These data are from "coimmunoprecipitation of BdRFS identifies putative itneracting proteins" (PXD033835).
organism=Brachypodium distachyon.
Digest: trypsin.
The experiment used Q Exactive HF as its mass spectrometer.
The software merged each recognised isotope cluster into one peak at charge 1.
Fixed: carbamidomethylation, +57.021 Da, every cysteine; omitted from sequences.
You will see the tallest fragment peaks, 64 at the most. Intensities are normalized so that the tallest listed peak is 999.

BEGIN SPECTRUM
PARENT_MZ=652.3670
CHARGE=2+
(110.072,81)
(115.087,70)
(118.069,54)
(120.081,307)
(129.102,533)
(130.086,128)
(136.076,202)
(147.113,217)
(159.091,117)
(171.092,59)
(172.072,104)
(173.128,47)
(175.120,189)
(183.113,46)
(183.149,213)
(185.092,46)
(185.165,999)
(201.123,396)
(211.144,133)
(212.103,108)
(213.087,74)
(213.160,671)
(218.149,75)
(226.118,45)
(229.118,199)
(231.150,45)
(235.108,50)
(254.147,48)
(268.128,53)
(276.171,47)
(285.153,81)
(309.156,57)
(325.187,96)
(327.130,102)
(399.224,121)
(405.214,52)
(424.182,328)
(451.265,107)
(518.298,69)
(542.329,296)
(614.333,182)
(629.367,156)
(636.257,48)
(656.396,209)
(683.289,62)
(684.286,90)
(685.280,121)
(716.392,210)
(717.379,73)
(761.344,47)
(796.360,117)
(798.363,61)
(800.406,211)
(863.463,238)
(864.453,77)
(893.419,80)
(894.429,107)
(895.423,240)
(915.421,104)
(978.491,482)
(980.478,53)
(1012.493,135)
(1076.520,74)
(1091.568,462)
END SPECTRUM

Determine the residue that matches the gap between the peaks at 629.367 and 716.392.
The distance between the peaks is 87.025, which fits the residue mass of serine (S), 87.032.

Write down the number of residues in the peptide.
Peptide length = 12 residues.

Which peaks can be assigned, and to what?
120.08 imm(F); 129.10 y(1)-H2O; 130.09 y(1)-NH3; 147.11 y(1); 185.09 int SP; 185.17 a(2); 201.12 y(2)-NH3; 212.10 int PN; 213.16 b(2); 218.15 y(2); 229.12 int ID; 235.11 int FS; 325.19 int PNI; 542.33 y(5); 629.37 y(6); 716.39 y(7); 863.46 y(8); 978.49 y(9); 1091.57 y(10)

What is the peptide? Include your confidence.
LVIDFSSPNIAK (confidence 99%)

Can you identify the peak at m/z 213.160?
The identity of the m/z 213.160 peak is b(2): the first 2 residues (LV), charge 1+.

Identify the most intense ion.
The ion a(2) accounts for m/z 185.165: the first 2 residues (LV), charge 1+, minus CO.